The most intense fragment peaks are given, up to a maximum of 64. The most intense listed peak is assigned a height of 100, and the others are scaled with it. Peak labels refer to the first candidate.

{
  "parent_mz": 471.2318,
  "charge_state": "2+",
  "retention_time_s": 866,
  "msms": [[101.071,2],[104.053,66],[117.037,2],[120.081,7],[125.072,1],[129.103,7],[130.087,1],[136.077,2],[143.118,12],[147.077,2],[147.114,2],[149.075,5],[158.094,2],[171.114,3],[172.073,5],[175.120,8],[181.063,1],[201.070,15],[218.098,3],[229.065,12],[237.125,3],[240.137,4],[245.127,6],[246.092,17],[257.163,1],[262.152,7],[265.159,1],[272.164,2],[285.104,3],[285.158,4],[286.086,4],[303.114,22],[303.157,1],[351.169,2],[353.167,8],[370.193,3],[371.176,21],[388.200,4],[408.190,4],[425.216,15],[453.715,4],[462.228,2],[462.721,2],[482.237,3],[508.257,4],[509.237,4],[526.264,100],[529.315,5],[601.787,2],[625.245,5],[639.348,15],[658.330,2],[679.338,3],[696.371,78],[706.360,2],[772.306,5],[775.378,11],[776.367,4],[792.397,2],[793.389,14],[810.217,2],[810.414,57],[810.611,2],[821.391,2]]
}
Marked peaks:
175.120  y1
262.152  y2
425.216  y3
526.264  y4
639.348  y5
696.371  y6
810.414  y7
246.092  b2
303.114  b3
158.094  y1-NH3
245.127  y2-NH3
408.190  y3-NH3
508.257  y4-H2O
509.237  y4-NH3
679.338  y6-NH3
792.397  y7-H2O
793.389  y7-NH3
229.065  b2-NH3
285.104  b3-H2O
286.086  b3-NH3
218.098  a2
462.228  precursor-H2O(2+)
462.721  precursor-NH3(2+)
143.118  internal GI-CO
171.114  internal GI
172.073  internal NG
272.164  internal GIT
285.158  internal NGI
104.053  imm. M
136.077  imm. Y
Matches:
#1 MNGITYSR [confident]
Neutral mass: 940.449 Da | Order taken from the database: none

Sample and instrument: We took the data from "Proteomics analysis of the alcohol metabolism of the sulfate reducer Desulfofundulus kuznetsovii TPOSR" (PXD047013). The biological source of the sample is Desulfofundulus sp. TPOSR. The sample: strain: TPOSR (DSM 110707); genome: GCF_011393055.1; material: cells; treatment: methanol (20 mM) as electron donor; time: mid-exponential phase. Digested with trypsin. Fragmentation was carried out by HCD, with Orbitrap Exploris 480 as the instrument.